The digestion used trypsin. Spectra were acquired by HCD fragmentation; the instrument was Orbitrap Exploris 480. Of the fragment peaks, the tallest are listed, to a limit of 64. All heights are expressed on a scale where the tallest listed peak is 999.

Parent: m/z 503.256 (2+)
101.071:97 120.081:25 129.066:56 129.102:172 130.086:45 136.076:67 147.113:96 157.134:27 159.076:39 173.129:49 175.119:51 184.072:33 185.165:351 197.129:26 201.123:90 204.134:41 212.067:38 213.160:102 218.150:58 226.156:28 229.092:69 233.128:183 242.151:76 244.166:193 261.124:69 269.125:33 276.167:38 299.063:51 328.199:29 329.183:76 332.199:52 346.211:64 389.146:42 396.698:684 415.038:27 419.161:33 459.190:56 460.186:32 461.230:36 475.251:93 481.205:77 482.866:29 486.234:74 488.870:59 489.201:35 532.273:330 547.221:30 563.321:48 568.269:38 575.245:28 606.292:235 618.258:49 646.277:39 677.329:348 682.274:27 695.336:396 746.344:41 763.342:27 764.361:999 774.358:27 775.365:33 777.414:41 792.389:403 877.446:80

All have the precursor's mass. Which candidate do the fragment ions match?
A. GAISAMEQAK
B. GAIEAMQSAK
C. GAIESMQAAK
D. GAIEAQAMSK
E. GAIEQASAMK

Final answer: A, GAISAMEQAK. Matched b and y fragment ions: 11 for A, 6 for B, 6 for C, 5 for D and 5 for E.

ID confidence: near certain
Fragment ions:
| m/z | ion |
|---|---|
| 101.071 | a2 |
| 129.066 | b2 |
| 129.102 | y1-H2O |
| 130.086 | y1-NH3 |
| 147.113 | y1 |
| 201.123 | y2-NH3 |
| 218.150 | y2 |
| 242.151 | b3 |
| 328.199 | y3-H2O |
| 329.183 | b4 |
| 346.211 | y3 |
| 389.146 | int. MEQ |
| 419.161 | int. SAME |
| 460.186 | int. AMEQ |
| 475.251 | y4 |
| 606.292 | y5 |
| 677.329 | y6 |
| 746.344 | y7-H2O |
| 764.361 | y7 |
| 877.446 | y8 |